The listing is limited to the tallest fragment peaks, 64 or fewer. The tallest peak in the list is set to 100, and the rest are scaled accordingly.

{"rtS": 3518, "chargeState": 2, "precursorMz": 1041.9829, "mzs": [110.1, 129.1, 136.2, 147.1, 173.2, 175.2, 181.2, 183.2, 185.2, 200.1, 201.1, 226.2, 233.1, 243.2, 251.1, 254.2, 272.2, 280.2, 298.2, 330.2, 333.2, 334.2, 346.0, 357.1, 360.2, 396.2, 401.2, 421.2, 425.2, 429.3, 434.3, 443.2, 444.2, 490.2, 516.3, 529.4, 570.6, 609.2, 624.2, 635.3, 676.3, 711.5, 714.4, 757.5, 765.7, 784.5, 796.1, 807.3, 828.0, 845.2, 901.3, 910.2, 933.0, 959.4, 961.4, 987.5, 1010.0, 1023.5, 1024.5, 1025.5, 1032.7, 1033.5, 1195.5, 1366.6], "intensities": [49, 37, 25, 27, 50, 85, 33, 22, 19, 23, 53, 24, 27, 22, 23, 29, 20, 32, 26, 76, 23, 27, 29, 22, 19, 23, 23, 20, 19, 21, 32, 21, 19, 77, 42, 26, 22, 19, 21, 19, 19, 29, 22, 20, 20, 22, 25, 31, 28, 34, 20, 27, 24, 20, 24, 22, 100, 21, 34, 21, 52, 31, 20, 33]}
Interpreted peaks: y1 = 175.2 | y4 = 490.2 | b3 = 330.2 | b2 = 201.1 | precursor-H2O^2+ = 1032.7 | a2 = 173.2 | imm. H = 110.1 | b5 = 516.3 | y7 or b8-NH3 = 807.3 | y15^2+ = 828.0 | imm. Y = 136.2 | y17-H2O^2+ = 933.0 | a4 = 401.2 | y14^2+ = 784.5 | b9 = 987.5 | b2-H2O = 183.2 | b4 = 429.3 | y9 = 1025.5 | b6-H2O = 635.3 | y6 = 676.3
Potential peptides: {"TVEVSHGNYAAM[Oxidation]MADTITR": "75%", "TVEVSHGNYAAMM[Oxidation]ADTITR": "20%"}
Observed mass: 2081.951 Da

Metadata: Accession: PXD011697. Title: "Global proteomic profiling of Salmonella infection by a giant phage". The sample originates from Salmonella phage SPN3US. Recorded for this sample: material: cells; medium: M9CA medium with glucose. Digestion enzyme: trypsin. The instrument used was Orbitrap Fusion Lumos. Fragment masses are of low resolution, good to about 0.5 m/z.